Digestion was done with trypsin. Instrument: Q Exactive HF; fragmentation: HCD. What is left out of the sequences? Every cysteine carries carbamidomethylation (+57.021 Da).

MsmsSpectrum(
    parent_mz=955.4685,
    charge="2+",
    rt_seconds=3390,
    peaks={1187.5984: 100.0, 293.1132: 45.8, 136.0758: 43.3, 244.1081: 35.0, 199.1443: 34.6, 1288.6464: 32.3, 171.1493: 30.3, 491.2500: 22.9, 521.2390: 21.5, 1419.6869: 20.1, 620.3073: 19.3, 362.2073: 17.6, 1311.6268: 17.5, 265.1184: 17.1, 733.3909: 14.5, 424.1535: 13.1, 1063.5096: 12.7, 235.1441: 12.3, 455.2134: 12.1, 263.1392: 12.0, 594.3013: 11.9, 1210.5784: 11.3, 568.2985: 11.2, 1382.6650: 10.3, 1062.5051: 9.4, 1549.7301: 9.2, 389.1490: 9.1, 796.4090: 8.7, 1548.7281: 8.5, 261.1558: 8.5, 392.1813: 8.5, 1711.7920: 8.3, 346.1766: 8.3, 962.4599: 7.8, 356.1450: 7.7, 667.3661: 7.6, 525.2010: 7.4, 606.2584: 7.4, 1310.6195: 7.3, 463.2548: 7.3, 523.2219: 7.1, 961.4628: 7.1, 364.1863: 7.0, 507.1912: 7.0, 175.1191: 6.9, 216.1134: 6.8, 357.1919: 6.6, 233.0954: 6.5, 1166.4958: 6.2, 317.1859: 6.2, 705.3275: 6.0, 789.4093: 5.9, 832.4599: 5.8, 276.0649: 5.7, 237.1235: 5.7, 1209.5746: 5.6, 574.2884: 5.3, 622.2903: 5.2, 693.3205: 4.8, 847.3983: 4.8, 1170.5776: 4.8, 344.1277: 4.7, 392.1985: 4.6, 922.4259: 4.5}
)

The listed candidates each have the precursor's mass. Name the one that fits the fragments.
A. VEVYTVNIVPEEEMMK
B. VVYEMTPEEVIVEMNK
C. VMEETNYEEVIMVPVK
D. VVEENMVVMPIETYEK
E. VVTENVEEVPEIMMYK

B
Count of matched b and y ions: 2 for A, 16 for B, 0 for C, 2 for D and 2 for E.

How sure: 0.99
Fragment annotation:
mz,ion
136.0758,Y immonium
171.1493,a2
199.1443,b2
233.0954,internal-MT
261.1558,y2
265.1184,internal-YE-28
293.1132,internal-YE
356.1450,internal-PEE
362.2073,b3
392.1813,internal-VYE
392.1985,y3
424.1535,internal-YEM
455.2134,internal-PEEV
463.2548,a4
491.2500,b4
521.2390,y4
523.2219,internal-VYEM
525.2010,internal-YEMT
568.2985,internal-PEEVI
594.3013,y10^2+
620.3073,y5
622.2903,b5
667.3661,internal-PEEVIV
705.3275,b6-18
733.3909,y6
832.4599,y7
847.3983,y14-18^2+
1170.5776,y10-17
1187.5984,y10
1288.6464,y11
1419.6869,y12
1548.7281,y13
1549.7301,y13 isotope
1711.7920,y14
Probably co-isolated: YVTYATFTGDASVLEDR/2 at m/z 954.45, with y1 175.1191, b2 263.1392, b3 364.1863, y7 789.4093, y9 961.4628, y10 1062.5051, y11 1209.5746, y12 1310.6195